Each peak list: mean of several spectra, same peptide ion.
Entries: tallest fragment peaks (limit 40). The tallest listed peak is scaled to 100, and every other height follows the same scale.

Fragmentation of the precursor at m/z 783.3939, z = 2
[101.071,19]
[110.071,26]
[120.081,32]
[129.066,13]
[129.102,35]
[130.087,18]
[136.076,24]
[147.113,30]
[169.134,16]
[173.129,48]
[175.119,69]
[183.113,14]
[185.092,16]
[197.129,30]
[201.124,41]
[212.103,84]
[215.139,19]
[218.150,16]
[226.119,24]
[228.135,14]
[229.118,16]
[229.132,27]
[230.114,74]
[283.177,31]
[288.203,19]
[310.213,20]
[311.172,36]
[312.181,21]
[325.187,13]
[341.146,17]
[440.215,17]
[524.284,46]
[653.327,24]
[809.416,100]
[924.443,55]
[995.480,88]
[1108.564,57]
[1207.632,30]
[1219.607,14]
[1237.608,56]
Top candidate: GATVELADGVEGY[+15.9949]LR (confidence 0.99)
Theoretical neutral mass: 1564.7733 Da
Backbone bonds with an ion: 11 of 14
From protein: Small ribosomal subunit protein bS1 (rpsA, P0AG67)
Order taken from the database: G1-A2, G9-V10, G12-Y13
Labelled peaks:
mz,ion
101.071,a2
129.066,b2
136.076,Imm-Y
173.129,int. TV-CO
175.119,y1
183.113,int. TV-H2O
201.124,int. TV
212.103,b3-H2O
229.118,int. VE
230.114,b3
288.203,y2
311.172,b4-H2O
440.215,b5-H2O
524.284,y4
653.327,y5
809.416,y7
924.443,y8
995.480,y9
1108.564,y10
1219.607,y11-H2O
1237.608,y11

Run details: Sample species: Escherichia coli. Acquired with HCD fragmentation.